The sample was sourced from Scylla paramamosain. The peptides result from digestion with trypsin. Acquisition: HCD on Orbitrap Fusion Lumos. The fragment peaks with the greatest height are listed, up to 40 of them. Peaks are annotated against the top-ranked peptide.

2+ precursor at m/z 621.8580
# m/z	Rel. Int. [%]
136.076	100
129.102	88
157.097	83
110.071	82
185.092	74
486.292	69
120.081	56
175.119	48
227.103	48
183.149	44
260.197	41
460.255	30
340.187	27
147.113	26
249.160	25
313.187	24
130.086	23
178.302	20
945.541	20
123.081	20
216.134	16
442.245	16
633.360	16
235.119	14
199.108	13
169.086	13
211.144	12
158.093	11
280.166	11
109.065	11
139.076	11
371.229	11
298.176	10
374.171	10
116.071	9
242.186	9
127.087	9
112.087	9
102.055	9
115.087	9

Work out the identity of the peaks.
102.055 = immonium E; 120.081 = immonium F; 129.102 = y1-H2O; 130.086 = y1-NH3; 147.113 = y1; 157.097 = a2; 185.092 = b2; 242.186 = y2-H2O; 260.197 = y2; 280.166 = b3-H2O; 298.176 = b3; 313.187 = PSK internal; 340.187 = PEL internal; 371.229 = y3-H2O; 374.171 = FPE internal; 460.255 = PSKF internal; 486.292 = y4; 633.360 = y5; 945.541 = y8

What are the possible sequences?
{"SPIPSKFPELK": "99%"}

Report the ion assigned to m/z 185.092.
The ion at m/z 185.092 is b2, corresponding to the first 2 residues (SP), charge 1+.